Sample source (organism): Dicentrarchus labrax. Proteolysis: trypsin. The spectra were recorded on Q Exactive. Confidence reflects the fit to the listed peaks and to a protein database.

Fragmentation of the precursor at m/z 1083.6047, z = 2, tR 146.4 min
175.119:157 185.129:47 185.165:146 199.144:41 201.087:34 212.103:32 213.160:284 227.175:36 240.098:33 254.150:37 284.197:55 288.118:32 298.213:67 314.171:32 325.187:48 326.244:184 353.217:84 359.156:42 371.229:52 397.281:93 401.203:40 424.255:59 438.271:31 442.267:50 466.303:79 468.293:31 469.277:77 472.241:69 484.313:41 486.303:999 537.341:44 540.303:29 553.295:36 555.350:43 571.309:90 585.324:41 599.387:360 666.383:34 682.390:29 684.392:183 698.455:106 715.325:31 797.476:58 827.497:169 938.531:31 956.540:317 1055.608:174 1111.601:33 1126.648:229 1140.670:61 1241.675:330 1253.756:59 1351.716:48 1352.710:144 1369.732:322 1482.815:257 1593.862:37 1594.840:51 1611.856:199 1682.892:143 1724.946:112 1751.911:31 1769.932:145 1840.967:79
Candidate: VIIASAELQDAVEEVLPTLR
Conf.: confident
Bond coverage: 16 of 19 | Organism: Dicentrarchus labrax | Precursor neutral mass: 2165.195 Da | Stretches of unproven order: V1-I2, P17-L19
Peak annotations: 175.119 (y1), 185.129 (int(IA)), 185.165 (a2), 201.087 (int(AE)), 213.160 (b2), 227.175 (int(II)), 288.118 (int(SAE)), 298.213 (int(IIA)), 314.171 (int(AEL)), 326.244 (b3), 359.156 (int(ASAE)), 397.281 (b4), 401.203 (int(SAEL)), 466.303 (b5-H2O), 468.293 (y4-H2O), 469.277 (y4-NH3), 484.313 (b5), 486.303 (y4), 537.341 (b6-H2O), 555.350 (b6), 599.387 (y5), 666.383 (b7-H2O), 684.392 (b7), 698.455 (y6), 797.476 (b8), 827.497 (y7), 938.531 (y8-H2O), 956.540 (y8), 1055.608 (y9), 1111.601 (b11), 1126.648 (y10), 1241.675 (y11), 1351.716 (y12-H2O), 1352.710 (y12-NH3), 1369.732 (y12), 1482.815 (y13), 1593.862 (y14-H2O), 1594.840 (y14-NH3), 1611.856 (y14), 1682.892 (y15), 1751.911 (y16-H2O), 1769.932 (y16), 1840.967 (y17)